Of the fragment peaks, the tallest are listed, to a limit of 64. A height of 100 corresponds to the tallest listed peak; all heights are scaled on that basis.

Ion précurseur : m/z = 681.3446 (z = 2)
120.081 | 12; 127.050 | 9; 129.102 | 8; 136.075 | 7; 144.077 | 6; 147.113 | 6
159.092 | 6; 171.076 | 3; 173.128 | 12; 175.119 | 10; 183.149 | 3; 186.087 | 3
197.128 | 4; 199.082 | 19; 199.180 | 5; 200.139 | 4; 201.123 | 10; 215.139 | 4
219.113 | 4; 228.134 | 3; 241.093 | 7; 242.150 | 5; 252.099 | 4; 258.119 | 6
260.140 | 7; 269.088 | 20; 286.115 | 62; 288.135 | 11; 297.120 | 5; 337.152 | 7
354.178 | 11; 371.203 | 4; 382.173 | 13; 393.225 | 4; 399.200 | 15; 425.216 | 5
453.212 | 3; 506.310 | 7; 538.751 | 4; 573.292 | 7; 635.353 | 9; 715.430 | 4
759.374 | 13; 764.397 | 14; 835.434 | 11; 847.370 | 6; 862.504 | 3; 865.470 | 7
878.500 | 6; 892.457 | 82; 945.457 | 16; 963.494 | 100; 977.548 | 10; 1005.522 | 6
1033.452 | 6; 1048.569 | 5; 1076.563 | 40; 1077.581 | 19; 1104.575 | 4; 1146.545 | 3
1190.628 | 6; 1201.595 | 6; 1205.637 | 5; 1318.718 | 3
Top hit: [Carbamidomethyl]-NNLAGAEELFAR (60%)
Neutral mass: 1360.675 Da
Matched peaks: 963.494 y9, 892.457 y8, 286.115 b2, 269.088 b2-NH3, 399.200 b3, 764.397 y6, 382.173 b3-NH3, 120.081 imm F, 835.434 y7, 175.119 y1, 635.353 y5, 506.310 y4, 1190.628 y11, 258.119 a2, 144.077 a1, 242.150 internal LAG, 393.225 y3, 371.203 a3, 200.139 internal NL-CO, 219.113 internal FA, 453.212 b4-NH3, 228.134 internal NL

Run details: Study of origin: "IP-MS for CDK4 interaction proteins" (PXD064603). The sample under study is from Homo sapiens. Experimental condition: strain: HEK-293T; material: cells; genotype: Flag empty vector; treatment: anti-Flag immunoprecipitation; time: 48 h after transfection; extract: Flag M2-agarose pull-down, SDS-PAGE. The peptides result from digestion with trypsin. Instrument: Orbitrap Fusion Lumos; fragmentation: HCD.